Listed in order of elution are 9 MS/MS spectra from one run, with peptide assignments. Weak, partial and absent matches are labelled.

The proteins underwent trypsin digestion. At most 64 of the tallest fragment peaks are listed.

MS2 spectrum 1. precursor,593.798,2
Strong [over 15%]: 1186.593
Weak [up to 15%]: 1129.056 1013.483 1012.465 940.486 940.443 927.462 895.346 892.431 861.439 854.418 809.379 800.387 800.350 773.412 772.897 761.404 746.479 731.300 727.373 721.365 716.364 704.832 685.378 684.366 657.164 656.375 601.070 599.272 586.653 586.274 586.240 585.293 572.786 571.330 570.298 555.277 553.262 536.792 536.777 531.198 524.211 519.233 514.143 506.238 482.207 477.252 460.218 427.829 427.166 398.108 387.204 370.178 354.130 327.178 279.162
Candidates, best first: {"DTSRPSGVPDR": "probable, 90%"}
Modifications: none; Molecular formula: C47H79N17O19; Calculated monoisotopic mass: 1185.5738 Da; Stretches of unproven order: D1-R4, P5-V8, P9-D10
Labelled peaks: {"370.18": "y3-NH3", "387.20": "y3", "460.22": "b4", "477.25": "y9-NH3++", "727.37": "y7", "800.39": "b8", "1012.47": "b10"}

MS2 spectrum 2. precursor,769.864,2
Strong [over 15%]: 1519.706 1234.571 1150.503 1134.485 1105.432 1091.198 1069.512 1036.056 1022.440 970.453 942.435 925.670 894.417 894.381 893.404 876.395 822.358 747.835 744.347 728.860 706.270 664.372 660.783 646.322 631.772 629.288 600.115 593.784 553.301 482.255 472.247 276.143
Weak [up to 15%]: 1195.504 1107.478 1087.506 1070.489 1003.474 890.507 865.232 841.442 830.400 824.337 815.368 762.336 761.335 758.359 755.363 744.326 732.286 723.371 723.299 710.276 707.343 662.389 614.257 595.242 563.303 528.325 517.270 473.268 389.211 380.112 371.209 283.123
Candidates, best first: {"QIFQEADDM(ox)VAQK": "probable, 90%"}
Modifications: oxidation on M9; Molecular formula: C65H103N17O24S; Calculated monoisotopic mass: 1537.7083 Da; Stretches of unproven order: Q1-F3, D8-K13
Labelled peaks: {"371.21": "b3-H2O", "517.27": "b4", "629.29": "b5-NH3", "646.32": "b5", "707.34": "y6", "761.34": "p-NH3++", "815.37": "b7-NH3", "822.36": "y7", "893.40": "y8", "1022.44": "y9", "1150.50": "y10"}

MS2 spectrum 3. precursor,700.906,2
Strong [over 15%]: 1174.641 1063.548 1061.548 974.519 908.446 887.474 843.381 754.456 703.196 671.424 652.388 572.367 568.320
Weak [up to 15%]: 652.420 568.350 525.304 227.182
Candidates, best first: {"LLLSSDTPIEGKK": "probable, 90%"}
Modifications: none; Molecular formula: C62H109N15O21; Calculated monoisotopic mass: 1399.7922 Da; Stretches of unproven order: D6-K13
Labelled peaks: {"525.30": "int. PIEGK", "754.46": "y7-H2O", "887.47": "y8", "974.52": "y9", "1061.55": "y10", "1174.64": "y11"}

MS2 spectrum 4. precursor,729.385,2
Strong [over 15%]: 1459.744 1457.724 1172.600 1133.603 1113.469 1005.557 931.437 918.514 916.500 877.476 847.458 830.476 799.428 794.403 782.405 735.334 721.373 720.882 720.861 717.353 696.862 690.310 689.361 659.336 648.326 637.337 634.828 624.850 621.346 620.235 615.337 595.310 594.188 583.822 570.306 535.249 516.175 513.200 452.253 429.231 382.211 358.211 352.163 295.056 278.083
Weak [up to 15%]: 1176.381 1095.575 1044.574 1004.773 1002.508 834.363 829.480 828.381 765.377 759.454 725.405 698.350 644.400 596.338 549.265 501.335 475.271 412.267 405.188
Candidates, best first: {"TALQLSQGPAGQMR": "possible, 60%", "something else": "possible, 40%"}
Labelled peaks: {"596.34": "b6-H2O", "634.83": "y12-NH3++", "659.34": "y6", "720.86": "p-NH3++", "782.41": "b8-NH3", "799.43": "b8", "931.44": "y9", "1172.60": "y11"}

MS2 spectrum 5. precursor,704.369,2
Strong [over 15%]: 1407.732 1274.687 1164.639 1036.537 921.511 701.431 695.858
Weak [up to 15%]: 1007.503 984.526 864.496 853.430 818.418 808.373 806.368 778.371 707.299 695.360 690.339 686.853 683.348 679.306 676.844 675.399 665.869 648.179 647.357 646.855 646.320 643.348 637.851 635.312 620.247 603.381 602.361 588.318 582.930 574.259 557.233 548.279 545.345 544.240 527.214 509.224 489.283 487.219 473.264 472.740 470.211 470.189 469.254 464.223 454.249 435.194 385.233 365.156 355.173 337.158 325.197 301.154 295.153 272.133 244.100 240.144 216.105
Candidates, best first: {"DQKDGYVLSLNR": "confident, 99%"}
Modifications: none; Molecular formula: C60H98N18O21; Calculated monoisotopic mass: 1406.7154 Da; Stretches of unproven order: S9-R12
Labelled peaks: {"272.13": "y2-NH3", "301.15": "int. KDG", "470.19": "b4-NH3", "487.22": "b4", "489.28": "y4", "527.21": "b5-NH3", "544.24": "b5", "602.36": "y5", "637.85": "y11-H2O++", "646.86": "y11++", "647.36": "y11++ isotope", "679.31": "a6", "695.36": "p-H2O++", "695.86": "p-NH3++", "701.43": "y6", "707.30": "b6", "778.37": "a7", "806.37": "b7", "864.50": "y7", "921.51": "y8", "1036.54": "y9", "1164.64": "y10", "1274.69": "y11-H2O", "1407.73": "p"}

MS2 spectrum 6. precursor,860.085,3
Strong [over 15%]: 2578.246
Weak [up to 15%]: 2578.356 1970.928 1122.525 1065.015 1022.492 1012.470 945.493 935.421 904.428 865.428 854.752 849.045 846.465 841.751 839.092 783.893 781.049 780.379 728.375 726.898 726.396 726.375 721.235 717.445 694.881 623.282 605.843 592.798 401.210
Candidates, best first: {"(pyro)-QKPDGVFQEDAPVIHQEM(ox)IGGQR": "possible, 60%", "something else": "possible, 40%"}
Labelled peaks: {"592.80": "y10++", "726.38": "y13++", "780.38": "y21+++", "783.89": "y14++", "865.43": "b8-H2O", "1012.47": "b9", "1970.93": "y17", "2578.25": "p"}

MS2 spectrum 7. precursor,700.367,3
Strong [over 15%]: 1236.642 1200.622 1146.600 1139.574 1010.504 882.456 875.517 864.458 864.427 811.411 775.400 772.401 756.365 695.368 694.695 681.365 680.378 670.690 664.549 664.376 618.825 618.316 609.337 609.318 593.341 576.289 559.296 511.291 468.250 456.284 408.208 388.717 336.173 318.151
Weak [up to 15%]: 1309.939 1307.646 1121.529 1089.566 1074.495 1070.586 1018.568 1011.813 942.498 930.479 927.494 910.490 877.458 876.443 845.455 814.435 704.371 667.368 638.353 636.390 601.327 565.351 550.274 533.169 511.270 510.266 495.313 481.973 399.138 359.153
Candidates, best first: {"AEATALHVAPQGAAMAVSTFR": "probable, 90%"}
Modifications: none; Molecular formula: C91H147N27O28S; Calculated monoisotopic mass: 2098.0630 Da; Stretches of unproven order: A1-A9, P10-Q11, S18-R21
Labelled peaks: {"468.25": "y9-H2O++", "510.27": "y4", "609.32": "b13++", "609.34": "y5", "618.32": "y12++", "680.38": "y6", "694.70": "p-NH3+++", "775.40": "b8-H2O", "811.41": "y7", "864.43": "y8-H2O", "864.46": "b9", "882.46": "y8", "1010.50": "y10", "1089.57": "b11", "1121.53": "y11-NH3", "1146.60": "b12", "1200.62": "b13-NH3"}

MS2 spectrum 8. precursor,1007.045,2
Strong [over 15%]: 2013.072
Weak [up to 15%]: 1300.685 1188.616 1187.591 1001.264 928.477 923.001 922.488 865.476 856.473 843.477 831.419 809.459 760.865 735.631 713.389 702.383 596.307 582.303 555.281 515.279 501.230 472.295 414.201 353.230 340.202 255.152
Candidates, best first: {"AVDQSVLLMKPETELSPR": "probable, 90%"}
Modifications: none; Molecular formula: C87H149N23O29S; Calculated monoisotopic mass: 2012.0612 Da; Stretches of unproven order: A1-Q4, V6-L7, M9-K10, T13-E14, L15-R18
Labelled peaks: {"414.20": "b4", "472.30": "y4", "501.23": "b5", "702.38": "y6", "713.39": "b7", "831.42": "y7", "928.48": "y8", "1187.59": "y10", "1300.69": "y11", "2013.07": "p"}

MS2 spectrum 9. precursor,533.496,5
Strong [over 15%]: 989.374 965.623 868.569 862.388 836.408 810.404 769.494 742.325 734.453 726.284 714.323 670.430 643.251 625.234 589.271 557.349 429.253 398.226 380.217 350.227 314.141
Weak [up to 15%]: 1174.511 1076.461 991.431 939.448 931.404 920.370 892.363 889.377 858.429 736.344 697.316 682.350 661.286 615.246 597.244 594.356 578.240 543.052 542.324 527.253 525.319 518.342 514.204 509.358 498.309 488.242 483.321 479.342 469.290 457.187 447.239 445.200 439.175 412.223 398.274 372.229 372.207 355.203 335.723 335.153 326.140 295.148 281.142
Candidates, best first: {"FLHVPDTFEGHFDGVPVVLKGPQK": "probable, 90%"}
Modifications: none; Molecular formula: C126H187N31O33; Calculated monoisotopic mass: 2662.3908 Da; Stretches of unproven order: F1-H3, V4-P5, D6-T7, F8-V15, P22-K24
Labelled peaks: {"335.72": "y6++", "355.20": "y3-NH3", "372.23": "y3", "380.22": "b3-H2O", "398.23": "b3", "412.22": "y4-NH3", "429.25": "y4", "457.19": "int. GHFD", "483.32": "y9++", "557.35": "y5", "594.36": "b5", "670.43": "y6", "769.49": "y7", "810.40": "b7", "868.57": "y8", "965.62": "y9"}